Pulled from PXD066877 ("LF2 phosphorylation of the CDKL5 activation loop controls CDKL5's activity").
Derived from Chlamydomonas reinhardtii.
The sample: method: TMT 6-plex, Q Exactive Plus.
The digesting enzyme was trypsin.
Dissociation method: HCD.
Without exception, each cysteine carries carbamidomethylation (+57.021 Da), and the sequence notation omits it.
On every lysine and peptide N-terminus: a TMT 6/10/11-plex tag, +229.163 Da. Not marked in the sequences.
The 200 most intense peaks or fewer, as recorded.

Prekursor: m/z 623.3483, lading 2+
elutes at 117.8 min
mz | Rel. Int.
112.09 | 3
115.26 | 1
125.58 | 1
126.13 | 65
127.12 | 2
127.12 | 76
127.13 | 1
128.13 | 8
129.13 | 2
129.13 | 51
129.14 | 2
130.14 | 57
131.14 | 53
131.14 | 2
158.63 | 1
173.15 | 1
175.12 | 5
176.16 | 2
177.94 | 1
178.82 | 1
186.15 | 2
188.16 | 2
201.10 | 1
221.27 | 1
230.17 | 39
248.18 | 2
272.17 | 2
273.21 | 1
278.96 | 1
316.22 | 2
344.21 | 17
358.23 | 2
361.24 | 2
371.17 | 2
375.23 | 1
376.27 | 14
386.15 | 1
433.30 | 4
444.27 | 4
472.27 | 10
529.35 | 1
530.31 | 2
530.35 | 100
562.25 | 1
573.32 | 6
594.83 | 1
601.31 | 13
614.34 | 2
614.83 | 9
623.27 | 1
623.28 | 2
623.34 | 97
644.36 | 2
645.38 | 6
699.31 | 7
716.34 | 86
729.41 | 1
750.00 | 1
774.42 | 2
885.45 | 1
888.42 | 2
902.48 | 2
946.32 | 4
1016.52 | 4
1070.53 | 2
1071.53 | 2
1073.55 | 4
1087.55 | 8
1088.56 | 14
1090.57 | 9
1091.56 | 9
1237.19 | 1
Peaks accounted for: 530.35 y3, 623.34 prec 2+, 716.34 b4, 127.12 reporter ion, 126.13 reporter ion, 130.14 reporter ion, 131.14 reporter ion, 129.13 reporter ion, 230.17 whole tag, 344.21 b1, 376.27 y1, 601.31 b3, 472.27 b2, 614.83 prec-NH3 2+, 128.13 reporter ion, 699.31 b4-NH3, 645.38 y4, 573.32 a3, 444.27 a2, 433.30 y2, 774.42 y5, 127.12 reporter ion, 316.22 a1, 614.34 prec-H2O 2+, 129.13 reporter ion, 902.48 y6, 129.14 reporter ion, 131.14 reporter ion, 127.13 reporter ion, 885.45 y6-NH3
Leading candidate: NQEDPGK, probability 0.99
Formula: C47[13C]8H90N12[15N]2O18; Share of listed intensity explained: 87%; Cleavages seen: 6 of 6; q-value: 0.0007; Protein: Calcium-dependent protein kinase (CHLRE_13g571700v5, A8HSJ3); Residues: 100-106; Order taken from the database: none